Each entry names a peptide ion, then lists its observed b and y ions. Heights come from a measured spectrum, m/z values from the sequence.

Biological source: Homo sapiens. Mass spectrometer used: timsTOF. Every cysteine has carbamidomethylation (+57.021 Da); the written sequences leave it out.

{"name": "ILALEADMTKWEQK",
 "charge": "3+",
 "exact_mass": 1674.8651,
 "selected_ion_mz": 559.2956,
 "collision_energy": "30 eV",
 "peakList": {"533.255": [979, "y(8)^2+"],"568.774": [747, "y(9)^2+"],"590.293": [999, "y(4)"],"633.295": [858, "y(10)^2+"],"689.837": [333, "y(11)^2+"],"718.388": [424, "y(5)"],"725.356": [838, "y(12)^2+"],"819.436": [515, "y(6)"],"950.476": [394, "y(7)"],"1065.503": [717, "y(8)"]}}

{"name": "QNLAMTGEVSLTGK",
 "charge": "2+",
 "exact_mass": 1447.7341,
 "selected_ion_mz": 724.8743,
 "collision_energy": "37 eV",
 "peakList": {"243.109": [272, "b(2)"],"356.193": [575, "b(3)"],"418.266": [319, "y(4)"],"427.230": [643, "b(4)"],"505.298": [999, "y(5)"],"558.270": [392, "b(5)"],"604.366": [272, "y(6)"],"716.340": [188, "b(7)"],"733.409": [591, "y(7)"],"790.430": [361, "y(8)"],"891.478": [941, "y(9)"],"1022.519": [204, "y(10)"],"1093.556": [63, "y(11)"],"1206.640": [115, "y(12)"],"1320.683": [235, "y(13)"]}}

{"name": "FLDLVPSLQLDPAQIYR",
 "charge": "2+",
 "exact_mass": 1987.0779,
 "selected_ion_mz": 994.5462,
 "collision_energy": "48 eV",
 "peakList": {"261.160": [264, "b(2)"],"376.187": [999, "b(3)"],"489.271": [477, "b(4)"],"588.339": [517, "b(5)"],"747.415": [163, "y(6)"],"862.442": [342, "y(7)"],"885.508": [152, "b(8)"],"975.526": [264, "y(8)"],"1013.567": [483, "b(9)"],"1103.584": [202, "y(9)"],"1400.753": [326, "y(12)"]}}

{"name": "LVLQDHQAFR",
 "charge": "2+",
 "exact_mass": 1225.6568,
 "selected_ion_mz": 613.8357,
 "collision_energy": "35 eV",
 "peakList": {"322.187": [526, "y(2)"],"326.244": [438, "b(3)"],"521.283": [833, "y(4)"],"569.329": [587, "b(5)"],"658.342": [999, "y(5)"],"706.388": [648, "b(6)"],"773.369": [675, "y(6)"],"834.447": [377, "b(7)"],"901.427": [762, "y(7)"],"1014.512": [202, "y(8)"]}}

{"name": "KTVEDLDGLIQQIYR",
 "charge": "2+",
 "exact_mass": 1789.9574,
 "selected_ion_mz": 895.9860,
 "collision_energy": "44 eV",
 "peakList": {"329.218": [541, "b(3)"],"338.182": [239, "y(2)"],"458.261": [354, "b(4)"],"573.288": [603, "b(5)"],"579.325": [999, "y(4)"],"686.372": [572, "b(6)"],"707.383": [937, "y(5)"],"801.399": [801, "b(7)"],"820.468": [395, "y(6)"],"858.420": [198, "b(8)"],"933.552": [385, "y(7)"],"971.504": [552, "b(9)"],"990.573": [416, "y(8)"],"1084.589": [427, "b(10)"],"1105.600": [395, "y(9)"],"1212.647": [510, "b(11)"],"1218.684": [541, "y(10)"],"1333.711": [229, "y(11)"],"1462.754": [614, "y(12)"]}}

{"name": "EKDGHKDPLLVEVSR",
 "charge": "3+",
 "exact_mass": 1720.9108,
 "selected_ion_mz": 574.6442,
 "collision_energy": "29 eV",
 "peakList": {"361.219": [425, "y(3)"],"490.262": [330, "y(4)"],"510.759": [779, "b(9)^2+"],"567.252": [79, "b(5)"],"567.301": [802, "b(10)^2+"],"589.330": [574, "y(5)"],"646.870": [252, "y(11)^2+"],"675.380": [574, "y(12)^2+"],"702.414": [669, "y(6)"],"732.894": [959, "y(13)^2+"],"810.374": [527, "b(7)"],"815.499": [716, "y(7)"],"912.551": [999, "y(8)"],"1020.511": [150, "b(9)"],"1027.578": [464, "y(9)"]}}